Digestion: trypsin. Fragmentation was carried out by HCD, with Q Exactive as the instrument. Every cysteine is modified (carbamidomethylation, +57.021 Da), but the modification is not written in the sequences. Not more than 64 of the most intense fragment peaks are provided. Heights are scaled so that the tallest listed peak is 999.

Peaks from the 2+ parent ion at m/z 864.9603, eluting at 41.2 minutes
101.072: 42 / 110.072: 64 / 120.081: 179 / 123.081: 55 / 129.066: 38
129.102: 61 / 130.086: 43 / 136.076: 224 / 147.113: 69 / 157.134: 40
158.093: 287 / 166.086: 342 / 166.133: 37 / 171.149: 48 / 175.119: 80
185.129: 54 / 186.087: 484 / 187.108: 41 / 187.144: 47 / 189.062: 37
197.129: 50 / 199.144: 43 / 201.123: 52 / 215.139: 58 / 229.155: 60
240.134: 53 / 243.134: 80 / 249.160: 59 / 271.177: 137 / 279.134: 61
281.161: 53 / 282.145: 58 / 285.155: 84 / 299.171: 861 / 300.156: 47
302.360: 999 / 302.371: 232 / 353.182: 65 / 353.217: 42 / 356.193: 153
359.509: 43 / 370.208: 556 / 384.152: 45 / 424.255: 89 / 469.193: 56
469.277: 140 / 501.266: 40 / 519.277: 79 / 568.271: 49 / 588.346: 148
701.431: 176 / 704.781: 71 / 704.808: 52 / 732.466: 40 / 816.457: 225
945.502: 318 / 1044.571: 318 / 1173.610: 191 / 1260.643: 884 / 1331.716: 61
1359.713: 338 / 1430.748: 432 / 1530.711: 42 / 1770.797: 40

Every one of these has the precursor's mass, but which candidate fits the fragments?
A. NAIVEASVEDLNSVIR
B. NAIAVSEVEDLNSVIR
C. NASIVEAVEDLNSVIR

Best fit: B
Matching b and y ions: 9 for A, 14 for B and 7 for C.

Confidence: 99%
Fragment ions: 1260.64 [y11] | 299.17 [b3] | 370.21 [b4] | 186.09 [b2] | 1430.75 [y13] | 1359.71 [y12] | 1044.57 [y9] | 945.50 [y8] | 158.09 [a2] | 816.46 [y7] | 1173.61 [y10] | 701.43 [y6] | 588.35 [y5] | 469.28 [b5] | 271.18 [a3] | 175.12 [y1] | 353.18 [b4-NH3] | 282.15 [b3-NH3] | 185.13 [internal AI] | 281.16 [b3-H2O] | 187.11 [internal VS] | 157.13 [internal AI-CO]